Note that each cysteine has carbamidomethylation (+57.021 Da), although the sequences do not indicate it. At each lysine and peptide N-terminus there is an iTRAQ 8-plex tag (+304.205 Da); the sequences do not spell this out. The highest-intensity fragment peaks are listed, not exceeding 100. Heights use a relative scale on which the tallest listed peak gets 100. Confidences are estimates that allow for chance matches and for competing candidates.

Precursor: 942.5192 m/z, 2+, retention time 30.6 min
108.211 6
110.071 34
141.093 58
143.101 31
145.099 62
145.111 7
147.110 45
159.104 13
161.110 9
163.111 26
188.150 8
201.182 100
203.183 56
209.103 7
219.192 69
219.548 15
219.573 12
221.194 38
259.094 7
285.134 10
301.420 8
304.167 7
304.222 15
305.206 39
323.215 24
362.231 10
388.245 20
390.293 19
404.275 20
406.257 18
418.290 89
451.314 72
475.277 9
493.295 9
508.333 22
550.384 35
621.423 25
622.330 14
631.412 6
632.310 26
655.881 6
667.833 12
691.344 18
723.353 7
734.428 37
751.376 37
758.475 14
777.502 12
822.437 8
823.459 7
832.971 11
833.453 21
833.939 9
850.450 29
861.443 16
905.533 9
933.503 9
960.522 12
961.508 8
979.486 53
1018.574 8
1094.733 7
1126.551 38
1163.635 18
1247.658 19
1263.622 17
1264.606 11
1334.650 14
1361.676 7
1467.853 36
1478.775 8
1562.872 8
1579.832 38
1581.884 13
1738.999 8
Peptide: TSEEVEFHAVK (confident)
Modifications: only the fixed ones | Monoisotopic mass: 1883.0250 Da | Precursor error: -0.6 ppm | Organism: Penaeus vannamei | Stretches of unproven order: none
Peak annotations:
110.071: immonium H
406.257: b1
451.314: y1
475.277: b2-H2O
493.295: b2
550.384: y2
621.423: y3
622.330: b3
632.310: b8^2+
667.833: b9^2+
751.376: b4
758.475: y4
850.450: b5
905.533: y5
933.503: parent-H2O^2+
979.486: b6
1126.551: b7
1263.622: b8
1334.650: b9
1478.775: y10

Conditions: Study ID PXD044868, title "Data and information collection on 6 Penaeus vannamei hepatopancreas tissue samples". organism=Penaeus vannamei. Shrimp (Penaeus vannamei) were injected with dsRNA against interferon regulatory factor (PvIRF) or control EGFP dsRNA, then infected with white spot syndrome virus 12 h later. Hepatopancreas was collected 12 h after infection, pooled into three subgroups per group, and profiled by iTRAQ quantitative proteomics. The protease here was trypsin. For these measurements the instrument was Q Exactive HF.